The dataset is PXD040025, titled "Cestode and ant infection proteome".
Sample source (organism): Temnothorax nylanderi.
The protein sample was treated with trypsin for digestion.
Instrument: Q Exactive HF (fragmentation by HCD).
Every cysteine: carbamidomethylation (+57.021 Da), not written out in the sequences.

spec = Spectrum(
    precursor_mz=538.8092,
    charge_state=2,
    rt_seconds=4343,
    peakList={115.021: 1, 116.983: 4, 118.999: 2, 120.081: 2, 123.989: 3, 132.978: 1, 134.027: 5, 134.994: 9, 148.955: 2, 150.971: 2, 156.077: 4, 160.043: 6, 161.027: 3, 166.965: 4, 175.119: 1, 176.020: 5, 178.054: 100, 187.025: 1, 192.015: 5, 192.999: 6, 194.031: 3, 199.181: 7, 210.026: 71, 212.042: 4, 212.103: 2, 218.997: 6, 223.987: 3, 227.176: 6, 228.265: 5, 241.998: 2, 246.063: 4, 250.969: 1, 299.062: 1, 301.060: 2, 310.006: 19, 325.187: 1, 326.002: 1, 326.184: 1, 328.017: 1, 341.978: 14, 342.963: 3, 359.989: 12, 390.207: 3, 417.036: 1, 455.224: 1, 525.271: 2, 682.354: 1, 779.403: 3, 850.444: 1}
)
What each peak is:
* 156.077 = y1+
* 199.181 = a2+
* 227.176 = b2+
* 326.184 = y3+
* 390.207 = y7++
* 455.224 = y4+
* 682.354 = y6+
* 779.403 = y7+
* 850.444 = y8+
Assignment: LLAPNIEAVH (0.85)
Chemical formula: C49H81N13O14 | Calculated mass: 1075.6026 Da | Mass error: +1.2 ppm | Share of listed intensity explained: 8% | Cleavages seen: 6 of 9 | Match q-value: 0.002 | Neutral mass: 1075.604 Da | Peptide ends: one end was not made by the enzyme